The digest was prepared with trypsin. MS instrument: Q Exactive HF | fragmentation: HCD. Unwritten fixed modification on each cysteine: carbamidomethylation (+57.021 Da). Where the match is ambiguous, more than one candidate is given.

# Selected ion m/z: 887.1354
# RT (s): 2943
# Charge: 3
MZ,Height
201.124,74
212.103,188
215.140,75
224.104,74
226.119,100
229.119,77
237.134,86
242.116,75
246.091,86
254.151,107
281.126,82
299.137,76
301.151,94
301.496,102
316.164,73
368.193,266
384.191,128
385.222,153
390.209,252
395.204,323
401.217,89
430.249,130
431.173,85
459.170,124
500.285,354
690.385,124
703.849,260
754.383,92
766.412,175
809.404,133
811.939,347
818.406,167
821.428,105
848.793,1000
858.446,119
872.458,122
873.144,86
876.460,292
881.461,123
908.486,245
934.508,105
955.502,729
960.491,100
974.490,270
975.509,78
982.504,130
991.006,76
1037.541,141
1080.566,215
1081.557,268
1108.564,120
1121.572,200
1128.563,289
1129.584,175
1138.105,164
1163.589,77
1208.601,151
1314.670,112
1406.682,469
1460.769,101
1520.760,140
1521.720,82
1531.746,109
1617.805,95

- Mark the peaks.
  y3 +PER 401.217
y4 +V 500.285
y8 960.491
y10 +PA 1128.563
y15++ 811.939
y16++ +E 876.460
y18++ +PD 982.504
y20++ +PT 1081.557
y21++ +L 1138.105
y23+++ +LR 848.793
b2 +DL 229.119
b3 +R 385.222
b8 908.486
b9 +E 1037.541
b10 +A 1108.564
b14++ 766.412
b18++ 934.508
b20++ +YE 1080.566
y3-NH3 384.191
y21-NH3++ 1129.584
b3-NH3 368.193
b21-NH3++ 1121.572
a2 201.124
precursor-NH3+++ 881.461

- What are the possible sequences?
  DLRLPTPDEAPLGRPAPAYEVPER
Confidence: very high, 99%